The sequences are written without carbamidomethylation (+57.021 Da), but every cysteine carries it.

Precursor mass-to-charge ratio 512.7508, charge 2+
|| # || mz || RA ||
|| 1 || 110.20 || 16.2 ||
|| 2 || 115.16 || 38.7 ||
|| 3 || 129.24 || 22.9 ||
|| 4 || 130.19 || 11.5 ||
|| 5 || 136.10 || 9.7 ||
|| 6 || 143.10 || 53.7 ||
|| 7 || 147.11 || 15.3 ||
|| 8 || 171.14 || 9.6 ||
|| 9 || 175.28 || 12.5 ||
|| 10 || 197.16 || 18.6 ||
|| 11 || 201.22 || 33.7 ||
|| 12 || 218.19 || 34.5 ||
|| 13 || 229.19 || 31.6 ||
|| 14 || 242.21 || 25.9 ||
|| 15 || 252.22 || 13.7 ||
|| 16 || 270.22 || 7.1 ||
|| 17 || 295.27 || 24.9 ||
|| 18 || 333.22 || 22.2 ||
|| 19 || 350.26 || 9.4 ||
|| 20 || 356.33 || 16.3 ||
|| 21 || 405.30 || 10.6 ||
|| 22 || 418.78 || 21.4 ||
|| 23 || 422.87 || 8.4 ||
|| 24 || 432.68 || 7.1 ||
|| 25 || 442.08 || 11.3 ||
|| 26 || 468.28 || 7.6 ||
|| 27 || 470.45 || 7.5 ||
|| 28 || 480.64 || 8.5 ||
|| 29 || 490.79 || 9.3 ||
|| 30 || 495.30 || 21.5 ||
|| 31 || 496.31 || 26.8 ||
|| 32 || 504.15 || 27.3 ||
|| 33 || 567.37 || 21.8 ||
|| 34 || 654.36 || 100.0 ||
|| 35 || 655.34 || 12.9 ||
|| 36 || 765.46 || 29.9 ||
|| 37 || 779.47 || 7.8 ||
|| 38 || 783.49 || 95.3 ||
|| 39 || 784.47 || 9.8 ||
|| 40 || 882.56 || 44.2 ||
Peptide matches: {"AAVESAYDAK": "confident, 99%"}
Precursor error: -0.2 ppm | Share of listed intensity explained: 64% | Cleavages seen: 8 of 9 | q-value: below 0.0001 | Observed mass: 1023.487 Da
Peak labels: y6 at 654.36 | y7 at 783.49 | b2 at 143.10 | y8 at 882.56 | a2 at 115.16 | y2 at 218.19 | y2-17 at 201.22 | y4 at 496.31 | b3 at 242.21 | y1-18 at 129.24 | y3 at 333.22 | y5 at 567.37 | y1 at 147.11 | y6+i at 655.34 | y7+i at 784.47 | Y immonium at 136.10 | a8 at 779.47 | y9-18(2+) at 468.28 | y8-18(2+) at 432.68

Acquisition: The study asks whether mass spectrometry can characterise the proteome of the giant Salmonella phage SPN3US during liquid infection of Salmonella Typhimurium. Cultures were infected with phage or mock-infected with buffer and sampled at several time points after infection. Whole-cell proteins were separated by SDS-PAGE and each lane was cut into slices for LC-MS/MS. Sample conditions: organism: Salmonella enterica serovar Typhimurium; material: cells; medium: M9CA medium with glucose. Digestion protease: trypsin. Acquisition was done on Orbitrap Fusion Lumos. Expect fragment mass errors of up to 0.5 m/z.